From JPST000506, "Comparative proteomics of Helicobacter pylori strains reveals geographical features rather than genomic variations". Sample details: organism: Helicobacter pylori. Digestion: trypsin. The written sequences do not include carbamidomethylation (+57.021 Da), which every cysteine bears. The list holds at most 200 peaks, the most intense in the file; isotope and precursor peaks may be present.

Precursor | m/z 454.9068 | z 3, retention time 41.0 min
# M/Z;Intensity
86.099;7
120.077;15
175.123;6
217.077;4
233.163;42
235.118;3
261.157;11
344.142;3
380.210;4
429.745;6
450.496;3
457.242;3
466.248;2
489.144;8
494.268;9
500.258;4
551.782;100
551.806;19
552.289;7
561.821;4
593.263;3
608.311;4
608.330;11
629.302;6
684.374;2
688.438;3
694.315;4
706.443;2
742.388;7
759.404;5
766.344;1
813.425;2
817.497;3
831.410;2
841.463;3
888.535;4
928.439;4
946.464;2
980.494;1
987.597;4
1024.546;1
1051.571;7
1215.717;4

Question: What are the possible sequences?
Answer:
1. FIDEVIEEGRR [firm]

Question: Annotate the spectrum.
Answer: 86.099 -> Imm-L/I | 233.163 -> a2 | 261.157 -> b2 | 380.210 -> y6^2+ | 429.745 -> y7^2+ | 494.268 -> y8^2+ | 500.258 -> y4-NH3 | 551.782 -> y9^2+ | 552.289 -> y9^2+ iso1 | 608.311 -> y10^2+ | 629.302 -> y5-NH3 | 742.388 -> y6-NH3 | 759.404 -> y6 | 841.463 -> y7-NH3

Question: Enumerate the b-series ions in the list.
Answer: b2.

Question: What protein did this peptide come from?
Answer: Hydantoinase B/oxoprolinase family protein (HG562_03450, A0AAE7TSL7, Helicobacter pylori), residues 250 to 260; the same sequence is also encoded elsewhere (other genes: 32).

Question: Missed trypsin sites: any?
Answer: The enzyme failed to cut after R10, giving a count of 1.

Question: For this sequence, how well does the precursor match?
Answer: The calculated m/z is 454.9053, so the error is +3.4 ppm.